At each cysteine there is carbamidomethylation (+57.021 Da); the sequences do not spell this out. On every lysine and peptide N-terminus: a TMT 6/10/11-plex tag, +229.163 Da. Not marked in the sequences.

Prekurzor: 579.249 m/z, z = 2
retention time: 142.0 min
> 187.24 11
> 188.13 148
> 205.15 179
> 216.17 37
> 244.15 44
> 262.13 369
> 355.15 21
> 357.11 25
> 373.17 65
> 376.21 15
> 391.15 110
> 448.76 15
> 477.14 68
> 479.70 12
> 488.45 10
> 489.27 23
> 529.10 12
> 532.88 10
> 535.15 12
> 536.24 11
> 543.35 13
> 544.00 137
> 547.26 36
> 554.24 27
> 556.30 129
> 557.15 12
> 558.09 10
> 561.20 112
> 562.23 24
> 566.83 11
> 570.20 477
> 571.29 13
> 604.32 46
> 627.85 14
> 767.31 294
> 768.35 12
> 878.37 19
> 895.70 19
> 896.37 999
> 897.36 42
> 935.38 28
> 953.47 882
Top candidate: DGSDYEGW
Est. probability: 99%
Mods: only the fixed ones
Calculated mass: 1156.4876 Da
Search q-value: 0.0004
Order taken from the database: D1-S3
Identified fragments: 896.37 -> b6 | 953.47 -> b7 | 570.20 -> precursor-H2O²⁺ | 262.13 -> y2 | 767.31 -> b5 | 205.15 -> y1 | 188.13 -> y1-NH3 | 391.15 -> y3 | 373.17 -> y3-H2O | 604.32 -> b4 | 244.15 -> y2-H2O | 897.36 -> b6 isotope | 935.38 -> b7-H2O | 554.24 -> y4 | 489.27 -> b3 | 768.35 -> b5 isotope

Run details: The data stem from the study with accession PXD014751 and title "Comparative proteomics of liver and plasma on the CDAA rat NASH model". Sample from Rattus norvegicus. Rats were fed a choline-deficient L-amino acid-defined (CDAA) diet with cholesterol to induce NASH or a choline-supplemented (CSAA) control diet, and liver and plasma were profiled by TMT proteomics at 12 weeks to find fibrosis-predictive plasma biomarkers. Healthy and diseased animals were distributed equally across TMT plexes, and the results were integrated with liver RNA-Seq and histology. Digestion protease: trypsin. Instrument = Orbitrap Fusion Lumos; fragmentation = CID. Low-resolution MS/MS; allow 0.5 m/z on fragment masses.